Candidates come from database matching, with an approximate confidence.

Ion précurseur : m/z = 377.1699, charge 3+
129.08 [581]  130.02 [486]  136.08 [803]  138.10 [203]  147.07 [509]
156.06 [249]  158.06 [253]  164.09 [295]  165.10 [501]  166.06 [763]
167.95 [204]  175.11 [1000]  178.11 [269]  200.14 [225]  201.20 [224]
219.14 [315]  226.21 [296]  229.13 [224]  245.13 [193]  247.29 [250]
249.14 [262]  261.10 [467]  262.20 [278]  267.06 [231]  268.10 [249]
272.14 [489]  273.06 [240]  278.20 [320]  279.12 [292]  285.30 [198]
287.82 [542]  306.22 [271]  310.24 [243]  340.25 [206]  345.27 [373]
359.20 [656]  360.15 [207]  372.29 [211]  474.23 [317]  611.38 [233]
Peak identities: 175.11 y(1) +R, 345.27 y(2) +K(ac), 474.23 y(3) +E, 229.13 b(2) +ID, 158.06 y(1)-NH3
Top hit: IDS(ph)IM(ox)EK(ac)R
How sure: 95%
PTMs: phosphorylation on S3, oxidation on M5 and acetylation on K7
Calculated mass: 1128.4886 Da
Explained intensity: 15%

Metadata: Biological source: Mus musculus. Analysis was carried out on Orbitrap Fusion Lumos. Fragment m/z values are accurate only to about 0.5.